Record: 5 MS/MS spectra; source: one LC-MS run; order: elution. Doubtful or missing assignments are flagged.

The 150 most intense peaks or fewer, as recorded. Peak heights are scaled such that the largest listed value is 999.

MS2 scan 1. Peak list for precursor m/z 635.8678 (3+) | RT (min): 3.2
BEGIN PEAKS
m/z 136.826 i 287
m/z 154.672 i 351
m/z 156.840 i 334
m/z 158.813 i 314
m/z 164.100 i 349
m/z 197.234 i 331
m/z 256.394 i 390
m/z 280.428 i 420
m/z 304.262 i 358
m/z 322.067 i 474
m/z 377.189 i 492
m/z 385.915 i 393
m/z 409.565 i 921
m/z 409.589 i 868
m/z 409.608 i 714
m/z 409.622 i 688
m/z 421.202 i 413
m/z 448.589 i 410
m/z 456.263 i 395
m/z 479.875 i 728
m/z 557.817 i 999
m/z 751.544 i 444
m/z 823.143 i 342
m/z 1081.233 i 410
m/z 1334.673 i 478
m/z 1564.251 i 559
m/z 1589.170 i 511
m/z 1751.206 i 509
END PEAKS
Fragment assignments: none made
Peptide candidates: no peptide assigned
Neutral mass: 1904.582 Da

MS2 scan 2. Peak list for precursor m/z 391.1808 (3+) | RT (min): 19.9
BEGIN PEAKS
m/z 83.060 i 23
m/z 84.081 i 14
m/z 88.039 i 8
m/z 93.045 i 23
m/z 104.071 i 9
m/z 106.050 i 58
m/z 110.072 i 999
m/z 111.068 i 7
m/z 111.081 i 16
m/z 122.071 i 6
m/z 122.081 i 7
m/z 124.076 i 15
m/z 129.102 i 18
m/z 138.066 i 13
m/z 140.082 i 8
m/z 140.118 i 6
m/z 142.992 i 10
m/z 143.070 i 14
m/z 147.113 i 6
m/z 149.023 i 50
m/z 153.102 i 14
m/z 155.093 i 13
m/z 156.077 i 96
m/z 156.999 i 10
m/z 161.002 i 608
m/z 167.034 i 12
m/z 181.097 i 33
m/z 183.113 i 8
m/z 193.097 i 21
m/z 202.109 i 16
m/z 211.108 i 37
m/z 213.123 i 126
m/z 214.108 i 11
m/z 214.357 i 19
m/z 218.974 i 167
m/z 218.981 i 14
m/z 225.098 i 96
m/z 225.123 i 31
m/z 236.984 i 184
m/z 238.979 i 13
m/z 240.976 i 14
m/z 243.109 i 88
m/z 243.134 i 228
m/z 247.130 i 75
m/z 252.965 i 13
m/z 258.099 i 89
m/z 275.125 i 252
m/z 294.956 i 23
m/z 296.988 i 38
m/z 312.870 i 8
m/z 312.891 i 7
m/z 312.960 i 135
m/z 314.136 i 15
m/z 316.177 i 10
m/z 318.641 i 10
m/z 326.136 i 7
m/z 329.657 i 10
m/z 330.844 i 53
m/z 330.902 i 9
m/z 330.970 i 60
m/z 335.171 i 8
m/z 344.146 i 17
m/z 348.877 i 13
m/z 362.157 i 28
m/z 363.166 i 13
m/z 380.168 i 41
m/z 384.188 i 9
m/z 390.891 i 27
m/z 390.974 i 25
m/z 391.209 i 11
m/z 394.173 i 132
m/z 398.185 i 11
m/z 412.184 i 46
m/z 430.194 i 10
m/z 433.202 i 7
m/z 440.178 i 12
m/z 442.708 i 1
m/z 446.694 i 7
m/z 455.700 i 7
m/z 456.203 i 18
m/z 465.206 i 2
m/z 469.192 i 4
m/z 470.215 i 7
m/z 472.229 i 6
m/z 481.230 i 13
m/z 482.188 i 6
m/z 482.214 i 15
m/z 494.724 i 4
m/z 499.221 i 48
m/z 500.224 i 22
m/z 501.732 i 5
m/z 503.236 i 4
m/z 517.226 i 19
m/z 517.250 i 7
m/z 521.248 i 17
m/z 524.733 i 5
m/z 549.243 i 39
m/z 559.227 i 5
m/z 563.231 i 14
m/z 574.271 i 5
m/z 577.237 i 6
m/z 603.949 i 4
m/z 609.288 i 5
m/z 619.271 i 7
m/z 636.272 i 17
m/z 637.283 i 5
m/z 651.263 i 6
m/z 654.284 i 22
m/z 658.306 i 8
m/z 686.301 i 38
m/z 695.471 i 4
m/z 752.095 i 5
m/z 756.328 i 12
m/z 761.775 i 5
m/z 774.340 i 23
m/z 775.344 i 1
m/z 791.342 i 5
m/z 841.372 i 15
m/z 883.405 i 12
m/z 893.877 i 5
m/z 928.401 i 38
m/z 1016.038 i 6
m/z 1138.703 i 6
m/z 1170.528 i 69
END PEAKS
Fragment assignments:
- 110.072: Imm-H
- 138.066: b2²⁺
- 247.130: a2
- 275.125: b2
- 384.188: a3
- 394.173: b3-H2O
- 412.184: b3
- 521.248: a4
- 549.243: b4
- 658.306: a5
- 686.301: b5
Peptide candidates:
#1 HHHHHHHHG-[Amidated] 45%
Neutral mass: 1170.521 Da

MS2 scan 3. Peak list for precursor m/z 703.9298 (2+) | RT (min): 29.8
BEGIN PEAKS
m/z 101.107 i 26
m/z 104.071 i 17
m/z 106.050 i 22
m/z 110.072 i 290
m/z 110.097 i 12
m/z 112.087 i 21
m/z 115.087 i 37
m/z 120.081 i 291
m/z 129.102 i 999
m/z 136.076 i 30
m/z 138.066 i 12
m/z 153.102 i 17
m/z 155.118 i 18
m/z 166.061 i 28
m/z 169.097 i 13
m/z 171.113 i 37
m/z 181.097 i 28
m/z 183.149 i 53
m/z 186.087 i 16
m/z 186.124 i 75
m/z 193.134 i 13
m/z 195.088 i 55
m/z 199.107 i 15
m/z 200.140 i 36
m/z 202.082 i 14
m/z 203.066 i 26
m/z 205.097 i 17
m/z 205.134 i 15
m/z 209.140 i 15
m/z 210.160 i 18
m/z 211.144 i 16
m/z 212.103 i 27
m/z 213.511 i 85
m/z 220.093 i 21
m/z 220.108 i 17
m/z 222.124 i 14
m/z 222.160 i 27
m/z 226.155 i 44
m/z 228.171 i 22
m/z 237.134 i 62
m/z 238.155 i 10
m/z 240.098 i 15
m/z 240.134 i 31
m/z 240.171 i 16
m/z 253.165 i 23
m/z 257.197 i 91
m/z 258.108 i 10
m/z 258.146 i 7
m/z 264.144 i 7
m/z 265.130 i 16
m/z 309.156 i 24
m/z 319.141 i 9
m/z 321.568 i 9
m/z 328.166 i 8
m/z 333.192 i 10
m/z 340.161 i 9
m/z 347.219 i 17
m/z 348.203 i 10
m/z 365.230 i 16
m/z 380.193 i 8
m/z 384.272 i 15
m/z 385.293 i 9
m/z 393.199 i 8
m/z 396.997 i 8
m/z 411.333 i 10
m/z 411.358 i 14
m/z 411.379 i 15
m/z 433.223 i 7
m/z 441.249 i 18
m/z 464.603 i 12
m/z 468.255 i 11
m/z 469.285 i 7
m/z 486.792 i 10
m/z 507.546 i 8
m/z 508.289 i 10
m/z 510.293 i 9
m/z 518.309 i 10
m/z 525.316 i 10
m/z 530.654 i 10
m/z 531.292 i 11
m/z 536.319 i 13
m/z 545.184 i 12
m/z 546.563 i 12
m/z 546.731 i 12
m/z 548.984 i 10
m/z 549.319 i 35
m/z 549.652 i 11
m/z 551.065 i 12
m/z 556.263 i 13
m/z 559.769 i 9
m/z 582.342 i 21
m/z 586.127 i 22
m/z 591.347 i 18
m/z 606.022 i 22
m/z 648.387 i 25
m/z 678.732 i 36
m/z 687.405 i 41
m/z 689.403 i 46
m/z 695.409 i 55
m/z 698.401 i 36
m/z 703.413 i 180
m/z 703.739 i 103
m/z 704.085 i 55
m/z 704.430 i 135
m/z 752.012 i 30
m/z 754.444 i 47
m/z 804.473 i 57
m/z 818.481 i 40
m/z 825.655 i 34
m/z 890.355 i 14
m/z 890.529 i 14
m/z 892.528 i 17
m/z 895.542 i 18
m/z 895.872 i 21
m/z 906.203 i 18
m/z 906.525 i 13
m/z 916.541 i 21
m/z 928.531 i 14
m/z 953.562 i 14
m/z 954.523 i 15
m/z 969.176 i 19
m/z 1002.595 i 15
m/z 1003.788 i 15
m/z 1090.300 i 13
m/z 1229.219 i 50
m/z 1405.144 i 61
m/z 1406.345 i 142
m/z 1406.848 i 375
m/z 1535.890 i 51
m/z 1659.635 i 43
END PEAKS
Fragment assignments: none made
Peptide candidates: no reliable match
Neutral mass: 1405.845 Da

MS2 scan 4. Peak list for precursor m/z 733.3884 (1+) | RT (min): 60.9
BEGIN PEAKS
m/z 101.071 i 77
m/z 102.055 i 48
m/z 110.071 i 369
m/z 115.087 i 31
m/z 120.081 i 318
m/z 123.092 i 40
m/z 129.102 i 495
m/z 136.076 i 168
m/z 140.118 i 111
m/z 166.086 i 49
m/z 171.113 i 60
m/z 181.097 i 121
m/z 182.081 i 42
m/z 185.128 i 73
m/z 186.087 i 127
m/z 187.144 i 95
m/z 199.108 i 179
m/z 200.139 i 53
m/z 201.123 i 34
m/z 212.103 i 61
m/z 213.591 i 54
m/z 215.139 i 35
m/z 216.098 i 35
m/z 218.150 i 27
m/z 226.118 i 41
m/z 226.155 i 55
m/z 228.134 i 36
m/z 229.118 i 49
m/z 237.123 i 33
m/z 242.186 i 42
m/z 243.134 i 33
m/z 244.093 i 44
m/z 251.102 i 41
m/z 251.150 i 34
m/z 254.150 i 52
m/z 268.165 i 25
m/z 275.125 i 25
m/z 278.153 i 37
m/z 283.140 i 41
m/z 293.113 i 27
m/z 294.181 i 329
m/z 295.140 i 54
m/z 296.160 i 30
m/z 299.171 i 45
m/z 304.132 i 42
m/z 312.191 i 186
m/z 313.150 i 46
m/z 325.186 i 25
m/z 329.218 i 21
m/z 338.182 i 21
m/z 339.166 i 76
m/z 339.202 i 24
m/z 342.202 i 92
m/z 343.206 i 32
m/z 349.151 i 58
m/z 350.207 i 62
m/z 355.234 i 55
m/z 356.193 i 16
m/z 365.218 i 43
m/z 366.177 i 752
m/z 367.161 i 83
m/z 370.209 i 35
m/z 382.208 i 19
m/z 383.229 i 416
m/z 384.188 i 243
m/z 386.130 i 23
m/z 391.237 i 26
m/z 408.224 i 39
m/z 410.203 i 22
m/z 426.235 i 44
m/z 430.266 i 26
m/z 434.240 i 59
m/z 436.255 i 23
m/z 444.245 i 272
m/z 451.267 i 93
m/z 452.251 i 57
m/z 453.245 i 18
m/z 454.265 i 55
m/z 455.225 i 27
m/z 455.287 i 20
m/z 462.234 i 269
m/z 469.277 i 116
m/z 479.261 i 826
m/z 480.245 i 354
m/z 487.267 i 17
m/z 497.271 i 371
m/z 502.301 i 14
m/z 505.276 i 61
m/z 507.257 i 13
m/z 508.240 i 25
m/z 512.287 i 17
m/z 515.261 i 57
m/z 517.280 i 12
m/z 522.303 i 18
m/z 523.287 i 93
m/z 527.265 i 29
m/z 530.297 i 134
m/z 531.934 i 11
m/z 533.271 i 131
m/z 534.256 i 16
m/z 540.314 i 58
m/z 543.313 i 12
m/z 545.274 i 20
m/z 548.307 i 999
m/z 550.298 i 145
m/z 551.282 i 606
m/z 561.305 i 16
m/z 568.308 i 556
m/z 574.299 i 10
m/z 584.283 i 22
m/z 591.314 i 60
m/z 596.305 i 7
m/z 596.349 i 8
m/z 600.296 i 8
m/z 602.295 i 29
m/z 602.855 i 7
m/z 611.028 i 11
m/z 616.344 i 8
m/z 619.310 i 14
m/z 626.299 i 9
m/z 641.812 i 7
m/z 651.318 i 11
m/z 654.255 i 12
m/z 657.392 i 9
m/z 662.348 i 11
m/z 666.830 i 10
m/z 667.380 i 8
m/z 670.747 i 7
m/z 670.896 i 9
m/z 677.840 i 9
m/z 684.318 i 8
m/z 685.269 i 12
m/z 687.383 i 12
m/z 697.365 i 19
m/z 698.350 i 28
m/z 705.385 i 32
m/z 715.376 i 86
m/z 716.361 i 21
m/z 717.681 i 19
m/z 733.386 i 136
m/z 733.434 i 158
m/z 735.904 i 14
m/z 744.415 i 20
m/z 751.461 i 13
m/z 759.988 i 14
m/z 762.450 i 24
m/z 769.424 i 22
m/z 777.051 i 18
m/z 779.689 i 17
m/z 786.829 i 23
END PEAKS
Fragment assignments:
- 120.081: Imm-F
- 166.086: y1
- 171.113: internal PT-CO
- 181.097: internal PT-H2O
- 185.128: internal LA
- 186.087: b2
- 187.144: internal TL-CO
- 199.108: internal PT
- 212.103: internal NP
- 215.139: internal TL
- 237.123: y2
- 283.140: b3
- 294.181: internal PTL-H2O
- 295.140: internal NPT-H2O
- 312.191: internal PTL
- 313.150: internal NPT
- 350.207: y3
- 356.193: a4
- 366.177: b4-H2O
- 367.161: b4-NH3
- 383.229: internal PTLA
- 384.188: b4
- 426.235: internal NPTL
- 469.277: a5
- 479.261: b5-H2O
- 480.245: b5-NH3
- 497.271: b5
- 530.297: y5-H2O
- 540.314: a6
- 548.307: y5
- 550.298: b6-H2O
- 551.282: b6-NH3
- 568.308: b6
- 662.348: y6
- 715.376: precursor-H2O
- 716.361: precursor-NH3
- 733.386: precursor
Peptide candidates:
#1 ANPTLAF 75%
Neutral mass: 732.381 Da

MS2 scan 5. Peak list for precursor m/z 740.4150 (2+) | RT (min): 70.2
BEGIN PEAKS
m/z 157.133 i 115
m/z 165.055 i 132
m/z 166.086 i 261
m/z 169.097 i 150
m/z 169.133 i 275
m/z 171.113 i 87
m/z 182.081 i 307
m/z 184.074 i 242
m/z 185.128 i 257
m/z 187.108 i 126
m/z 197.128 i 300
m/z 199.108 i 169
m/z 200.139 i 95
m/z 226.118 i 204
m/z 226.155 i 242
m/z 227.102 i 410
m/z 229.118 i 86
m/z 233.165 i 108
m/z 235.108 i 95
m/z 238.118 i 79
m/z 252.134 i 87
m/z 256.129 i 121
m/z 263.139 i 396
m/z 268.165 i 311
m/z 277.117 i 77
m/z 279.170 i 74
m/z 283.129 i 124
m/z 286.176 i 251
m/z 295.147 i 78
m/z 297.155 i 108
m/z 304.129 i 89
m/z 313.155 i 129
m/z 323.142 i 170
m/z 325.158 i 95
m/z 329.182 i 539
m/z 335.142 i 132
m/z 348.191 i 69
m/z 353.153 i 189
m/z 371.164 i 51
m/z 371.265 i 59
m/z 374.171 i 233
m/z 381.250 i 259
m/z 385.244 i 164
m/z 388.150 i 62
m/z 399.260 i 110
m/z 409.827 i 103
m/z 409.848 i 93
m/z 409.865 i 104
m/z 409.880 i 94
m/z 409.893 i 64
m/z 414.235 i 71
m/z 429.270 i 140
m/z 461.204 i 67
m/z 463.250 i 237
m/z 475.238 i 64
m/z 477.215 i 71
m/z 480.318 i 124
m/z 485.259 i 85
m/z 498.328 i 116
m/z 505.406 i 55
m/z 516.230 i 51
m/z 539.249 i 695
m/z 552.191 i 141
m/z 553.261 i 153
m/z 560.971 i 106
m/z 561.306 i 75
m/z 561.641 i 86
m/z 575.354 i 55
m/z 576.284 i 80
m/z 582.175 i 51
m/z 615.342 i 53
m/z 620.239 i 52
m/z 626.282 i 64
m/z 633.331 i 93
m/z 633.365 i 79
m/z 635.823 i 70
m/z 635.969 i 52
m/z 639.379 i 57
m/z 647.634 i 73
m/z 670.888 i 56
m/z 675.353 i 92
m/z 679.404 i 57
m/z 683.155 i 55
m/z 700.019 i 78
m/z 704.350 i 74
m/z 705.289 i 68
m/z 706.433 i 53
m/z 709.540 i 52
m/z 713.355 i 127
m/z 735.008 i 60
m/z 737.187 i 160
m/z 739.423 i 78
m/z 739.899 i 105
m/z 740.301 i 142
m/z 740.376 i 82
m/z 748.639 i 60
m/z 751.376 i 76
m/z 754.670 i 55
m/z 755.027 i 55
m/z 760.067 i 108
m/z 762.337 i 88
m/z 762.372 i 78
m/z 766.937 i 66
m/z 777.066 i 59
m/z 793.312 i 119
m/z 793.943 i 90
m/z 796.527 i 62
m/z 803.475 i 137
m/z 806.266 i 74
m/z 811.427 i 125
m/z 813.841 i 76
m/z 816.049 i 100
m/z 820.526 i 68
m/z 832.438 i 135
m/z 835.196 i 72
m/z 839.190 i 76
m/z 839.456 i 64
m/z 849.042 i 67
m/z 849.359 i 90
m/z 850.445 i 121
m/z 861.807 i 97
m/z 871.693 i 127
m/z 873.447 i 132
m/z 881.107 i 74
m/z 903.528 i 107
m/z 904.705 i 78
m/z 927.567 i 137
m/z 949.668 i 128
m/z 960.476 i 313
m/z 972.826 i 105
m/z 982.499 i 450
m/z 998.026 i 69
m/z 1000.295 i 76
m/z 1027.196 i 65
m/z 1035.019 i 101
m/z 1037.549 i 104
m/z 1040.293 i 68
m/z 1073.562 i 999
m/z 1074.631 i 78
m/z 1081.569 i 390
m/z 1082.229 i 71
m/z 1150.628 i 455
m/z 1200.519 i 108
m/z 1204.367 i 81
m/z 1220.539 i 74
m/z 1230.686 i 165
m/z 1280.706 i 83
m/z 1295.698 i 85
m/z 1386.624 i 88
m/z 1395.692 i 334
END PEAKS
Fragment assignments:
- 157.133: a2
- 185.128: b2
- 268.165: b3-H2O
- 286.176: b3
- 371.265: a4
- 381.250: b4-H2O
- 399.260: b4
- 480.318: b5-H2O
- 498.328: b5
- 553.261: y5
- 675.353: y13-NH3²⁺
- 796.527: b8
- 927.567: b9
- 982.499: y9
- 1074.631: b10
- 1081.569: y10
- 1230.686: b12-H2O
- 1295.698: y12
Peptide candidates:
#1 IATIVGKLMFSSVN 98%
Neutral mass: 1478.815 Da
Apparently also in the isolation window: TPMFVVKAYLPVN/2 at m/z 739.91, with b2 199.108, y3 329.182, b4 477.215, b5 576.284, y8 903.528, b9 1037.549, b10 1150.628, y11 1280.706

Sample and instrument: The study covers Homo sapiens and Human immunodeficiency virus 1. The study examines how HLA-C*12:02-restricted CD8+ T cells select an HIV-1 Pol escape mutant (PolV472A) and how KIR2DL2+ NK cells recognise cells infected with it. HLA class I immunopeptidomes were profiled from CD4.221-C*12:02 cells infected with wild-type NL4-3 or the PolV472A mutant virus, each sample split into odd and even HPLC fraction pools. Recorded for this sample: strain: CD4.221-C*12:02; material: B lymphoblastoid cells; treatment: HIV-1 NL4-3 PolV472A infection; genotype: virus Pol V472A mutant; time: 3 days post infection; extract: HLA class I peptides (W6/32 immunoprecipitation); fraction: even fraction pool. Digestion protocol: none (no protease). The data come from Q Exactive HF.